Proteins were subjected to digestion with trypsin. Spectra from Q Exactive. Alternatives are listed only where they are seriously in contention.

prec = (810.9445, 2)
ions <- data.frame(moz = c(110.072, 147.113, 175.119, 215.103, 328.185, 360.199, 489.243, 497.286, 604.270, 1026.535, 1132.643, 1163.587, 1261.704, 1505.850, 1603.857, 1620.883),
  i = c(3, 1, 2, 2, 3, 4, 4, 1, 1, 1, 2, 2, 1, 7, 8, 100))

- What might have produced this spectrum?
  DVLIHGLIRDEQGR (confident, 99%)

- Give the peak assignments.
  * 175.119 = y1
* 360.199 = y3
* 489.243 = y4
* 604.270 = y5
* 1505.850 = y13
* 215.103 = b2
* 328.185 = b3
* 1132.643 = b10
* 1261.704 = b11
* 1026.535 = y9-NH3
* 1163.587 = y10-NH3
* 1620.883 = parent
* 110.072 = imm H

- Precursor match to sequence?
  Theoretical m/z 810.9445; mass error +0.1 ppm.

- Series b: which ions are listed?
  b2, b3, b10 and b11.

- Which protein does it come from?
  Valine--tRNA ligase (valS, Q05873), residues 511 to 524.

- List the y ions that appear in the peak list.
  y1, y3, y4, y5 and y13.